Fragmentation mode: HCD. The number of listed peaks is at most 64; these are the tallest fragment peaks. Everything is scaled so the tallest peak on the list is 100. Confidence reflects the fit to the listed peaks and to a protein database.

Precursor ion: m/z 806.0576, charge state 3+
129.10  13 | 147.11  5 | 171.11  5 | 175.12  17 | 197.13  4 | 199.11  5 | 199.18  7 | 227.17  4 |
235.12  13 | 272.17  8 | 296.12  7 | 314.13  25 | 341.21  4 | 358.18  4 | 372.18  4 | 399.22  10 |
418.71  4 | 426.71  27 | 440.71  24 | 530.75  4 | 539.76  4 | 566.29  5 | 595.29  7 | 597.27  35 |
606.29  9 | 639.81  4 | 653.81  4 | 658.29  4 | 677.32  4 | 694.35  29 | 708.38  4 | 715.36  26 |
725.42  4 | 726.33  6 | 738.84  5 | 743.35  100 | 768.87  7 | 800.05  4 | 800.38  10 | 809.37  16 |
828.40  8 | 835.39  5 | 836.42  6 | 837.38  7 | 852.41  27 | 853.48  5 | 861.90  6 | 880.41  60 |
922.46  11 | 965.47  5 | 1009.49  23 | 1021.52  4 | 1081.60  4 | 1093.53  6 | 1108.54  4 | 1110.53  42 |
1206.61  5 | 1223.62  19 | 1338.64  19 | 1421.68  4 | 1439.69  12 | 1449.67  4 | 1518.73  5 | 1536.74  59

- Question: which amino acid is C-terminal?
  Residue: arginine (R).

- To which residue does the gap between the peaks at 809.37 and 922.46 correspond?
  That is a gap of 113.09, so it matches leucine or isoleucine (L/I) (residue mass 113.08).

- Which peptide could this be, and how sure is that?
  RFQSSHHPTDITSLDQYVER - 99%

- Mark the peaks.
  b6	743.35
b7	880.41
y13	1536.74
y9	1110.53
b10++	597.27
y5	694.35
a7	852.41
a6	715.36
PTD internal	314.13
b7++	440.71
y8	1009.49
y11	1338.64
y10	1223.62
y1	175.12
y6	809.37
HP internal	235.12
y12	1439.69
y7	922.46
p-NH3+++	800.38
b5	606.29
y14-H2O++	828.40
y13++	768.87
PTD-H2O internal	296.12
b6-NH3	726.33
b15++	861.90
PT-CO internal	171.11
b13-H2O++	738.84
y13-H2O	1518.73
PT internal	199.11
y4	566.29
b11++	653.81
b6++	372.18
p-H2O+++	800.05
b9++	539.76
b9-H2O++	530.75
y12-H2O	1421.68
y5-NH3	677.32